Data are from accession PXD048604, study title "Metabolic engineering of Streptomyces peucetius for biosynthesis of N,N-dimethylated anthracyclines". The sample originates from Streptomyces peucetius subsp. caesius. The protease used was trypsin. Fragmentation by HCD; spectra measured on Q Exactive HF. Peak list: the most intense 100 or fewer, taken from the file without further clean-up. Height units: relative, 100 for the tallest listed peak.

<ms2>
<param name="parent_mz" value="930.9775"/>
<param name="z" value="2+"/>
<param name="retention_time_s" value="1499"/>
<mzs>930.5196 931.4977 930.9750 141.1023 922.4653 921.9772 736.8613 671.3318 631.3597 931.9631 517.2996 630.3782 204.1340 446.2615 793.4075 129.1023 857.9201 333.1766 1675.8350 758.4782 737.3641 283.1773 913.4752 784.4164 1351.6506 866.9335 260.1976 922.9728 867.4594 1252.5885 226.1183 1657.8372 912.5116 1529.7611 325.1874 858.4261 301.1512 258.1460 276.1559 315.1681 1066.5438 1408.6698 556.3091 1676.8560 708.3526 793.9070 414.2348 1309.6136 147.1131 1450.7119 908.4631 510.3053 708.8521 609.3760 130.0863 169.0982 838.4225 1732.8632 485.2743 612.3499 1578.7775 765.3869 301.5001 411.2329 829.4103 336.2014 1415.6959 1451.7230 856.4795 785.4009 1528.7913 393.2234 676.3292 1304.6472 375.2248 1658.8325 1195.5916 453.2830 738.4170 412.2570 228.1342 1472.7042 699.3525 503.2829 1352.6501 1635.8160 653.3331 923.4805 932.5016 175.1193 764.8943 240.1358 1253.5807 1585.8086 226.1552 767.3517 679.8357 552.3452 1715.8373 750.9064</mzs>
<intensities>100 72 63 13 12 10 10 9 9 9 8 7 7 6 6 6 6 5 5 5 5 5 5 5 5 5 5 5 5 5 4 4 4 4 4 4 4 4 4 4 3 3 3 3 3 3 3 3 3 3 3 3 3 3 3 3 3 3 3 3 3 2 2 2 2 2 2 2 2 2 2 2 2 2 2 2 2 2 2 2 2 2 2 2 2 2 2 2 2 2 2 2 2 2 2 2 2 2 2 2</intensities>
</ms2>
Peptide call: K(cam)PQVVGERDEYNIEK, 0.75; or (cam)-KPQVVGERDEYNIEK, 0.15
The fragments leave the site open.
Matched peaks, assuming the first:
m/z 147.1131: y1
m/z 276.1559: y2
m/z 503.2829: y4
m/z 1252.5885: y10
m/z 1351.6506: y11
m/z 676.3292: y11++
m/z 1450.7119: y12
m/z 1578.7775: y13
m/z 1675.8350: y14
m/z 838.4225: y14++
m/z 283.1773: b2
m/z 411.2329: b3
m/z 510.3053: b4
m/z 609.3760: b5
m/z 1066.5438: b9
m/z 1195.5916: b10
m/z 679.8357: b11++
m/z 1472.7042: b12
m/z 736.8613: b12++
m/z 1585.8086: b13
m/z 793.4075: b13++
m/z 857.9201: b14++
m/z 129.1023: y1-H2O
m/z 130.0863: y1-NH3
m/z 258.1460: y2-H2O
m/z 485.2743: y4-H2O
m/z 1657.8372: y14-H2O
m/z 829.4103: y14-H2O++
m/z 393.2234: b3-H2O
m/z 671.3318: b11-NH3++
m/z 921.9772: precursor-H2O++
m/z 922.4653: precursor-NH3++
m/z 930.9750: precursor++
m/z 325.1874: int(PQV)
m/z 737.3641: b12++ isotope
m/z 793.9070: b13++ isotope
m/z 858.4261: b14++ isotope
m/z 922.9728: precursor-NH3++ isotope
m/z 923.4805: precursor-NH3++ 2nd isotope
m/z 1352.6501: y11 isotope
m/z 1451.7230: y12 isotope
m/z 1658.8325: y14-H2O isotope